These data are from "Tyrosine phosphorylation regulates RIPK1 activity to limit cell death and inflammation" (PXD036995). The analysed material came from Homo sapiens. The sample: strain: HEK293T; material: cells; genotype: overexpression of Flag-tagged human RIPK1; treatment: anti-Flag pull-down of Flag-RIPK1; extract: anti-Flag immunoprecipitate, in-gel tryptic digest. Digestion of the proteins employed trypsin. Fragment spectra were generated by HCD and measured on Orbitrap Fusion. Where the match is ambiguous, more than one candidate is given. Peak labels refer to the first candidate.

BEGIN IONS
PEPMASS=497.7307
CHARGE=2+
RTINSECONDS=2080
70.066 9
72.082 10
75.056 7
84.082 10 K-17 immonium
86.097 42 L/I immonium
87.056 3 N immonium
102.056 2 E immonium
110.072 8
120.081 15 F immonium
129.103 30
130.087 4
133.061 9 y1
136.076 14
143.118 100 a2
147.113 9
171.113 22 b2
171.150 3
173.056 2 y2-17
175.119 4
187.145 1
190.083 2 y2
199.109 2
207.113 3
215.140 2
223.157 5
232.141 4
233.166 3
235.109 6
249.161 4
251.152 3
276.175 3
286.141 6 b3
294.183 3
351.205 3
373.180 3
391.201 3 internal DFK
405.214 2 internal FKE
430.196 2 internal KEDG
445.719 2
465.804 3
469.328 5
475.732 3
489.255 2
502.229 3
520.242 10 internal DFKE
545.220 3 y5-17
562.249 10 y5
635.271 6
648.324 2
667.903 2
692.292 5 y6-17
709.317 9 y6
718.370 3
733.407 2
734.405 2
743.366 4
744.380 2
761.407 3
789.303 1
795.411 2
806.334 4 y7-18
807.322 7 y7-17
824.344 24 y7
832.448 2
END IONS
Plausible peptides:
  GIDFKEDGN, probability 0.98
Mods: none | Molecular formula: C42H63N11O17 | Error: +6.5 ppm | Share of listed intensity explained: 60% | Cleavages seen: 5 of 8 | Protein match: Green fluorescent protein (GFP, P42212) | Position in protein: 127-135 | Protein's organism: Aequorea victoria | Measured neutral mass: 993.447 Da | Peptide ends: one end was not made by the enzyme | Residues whose order the peaks leave open: G1-I2, K5-D7